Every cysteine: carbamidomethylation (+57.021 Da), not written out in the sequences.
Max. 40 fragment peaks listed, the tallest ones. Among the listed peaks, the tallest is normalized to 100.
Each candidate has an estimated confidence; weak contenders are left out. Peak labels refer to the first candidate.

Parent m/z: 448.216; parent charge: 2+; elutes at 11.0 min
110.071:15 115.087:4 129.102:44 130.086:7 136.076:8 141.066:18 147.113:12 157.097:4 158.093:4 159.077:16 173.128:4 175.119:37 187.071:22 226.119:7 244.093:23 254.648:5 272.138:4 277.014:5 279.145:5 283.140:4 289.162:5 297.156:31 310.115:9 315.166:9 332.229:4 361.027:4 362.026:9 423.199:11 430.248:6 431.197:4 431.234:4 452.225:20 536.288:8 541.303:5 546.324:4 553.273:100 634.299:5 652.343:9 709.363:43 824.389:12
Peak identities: 129.102 [GV-28 internal], 136.076 [imm(Y)], 157.097 [GV internal], 158.093 [y1-17], 159.077 [a2], 175.119 [y1], 187.071 [b2], 244.093 [b3], 272.138 [y2-17], 289.162 [y2], 452.225 [y3], 553.273 [y4], 652.343 [y5], 709.363 [y6], 824.389 [y7]
Possible peptides:
1. AN[+0.9840]GVTYNR (0.99)
Modified residues: deamidation on N2
Theoretical neutral mass: 894.4195 Da
Bonds covered: 7 of 7
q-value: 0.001
From protein: Large ribosomal subunit protein bL20 (rplT, A0A126YFK8)
Residues: 71-78
Taxon: Streptomyces albidoflavus
Neutral mass: 894.417 Da
Order not fixed by the main ion series: none

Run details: The protease used was trypsin. Precursors were fragmented using HCD; instrument: Orbitrap Exploris 480.